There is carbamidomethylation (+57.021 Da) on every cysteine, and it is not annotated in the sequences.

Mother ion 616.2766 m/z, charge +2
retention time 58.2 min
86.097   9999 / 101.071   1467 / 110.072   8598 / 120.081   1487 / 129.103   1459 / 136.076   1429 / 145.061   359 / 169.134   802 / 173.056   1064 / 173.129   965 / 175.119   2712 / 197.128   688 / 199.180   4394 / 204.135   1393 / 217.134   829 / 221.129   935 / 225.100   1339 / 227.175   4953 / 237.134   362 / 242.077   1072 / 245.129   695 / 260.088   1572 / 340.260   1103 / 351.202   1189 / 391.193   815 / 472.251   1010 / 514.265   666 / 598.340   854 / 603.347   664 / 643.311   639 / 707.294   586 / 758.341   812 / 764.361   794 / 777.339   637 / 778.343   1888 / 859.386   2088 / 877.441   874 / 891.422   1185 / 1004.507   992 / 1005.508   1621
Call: DGSLTDEYFGK - very strong, 99%
PTMs: none
Molecular formula: C54H78N12O21
Calculated mass: 1230.5404 Da
Mass error: -1.5 ppm
Matched intensity: 38%
Cleavages seen: 8 of 10
Precursor neutral mass: 1230.539 Da
Fragment ions:
- y(2), 204.135
- y(3), 351.202
- y(4), 514.265
- y(5), 643.311
- y(6), 758.341
- y(7), 859.386
- b(2), 173.056
- b(3), 260.088
- y(1)-H2O, 129.103
- b(3)-H2O, 242.077
- a(2), 145.061
- imm(L/I), 86.097
- imm(F), 120.081
- imm(Y), 136.076

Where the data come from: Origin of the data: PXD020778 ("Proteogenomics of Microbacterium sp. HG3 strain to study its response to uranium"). Origin (species): Microbacterium sp. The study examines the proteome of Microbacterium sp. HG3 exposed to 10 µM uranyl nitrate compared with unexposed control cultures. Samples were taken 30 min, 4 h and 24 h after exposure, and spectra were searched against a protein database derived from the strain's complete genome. Conditions of this sample: strain: HG3. Proteins were cut into peptides with trypsin. What were the spectra measured on? Q Exactive HF.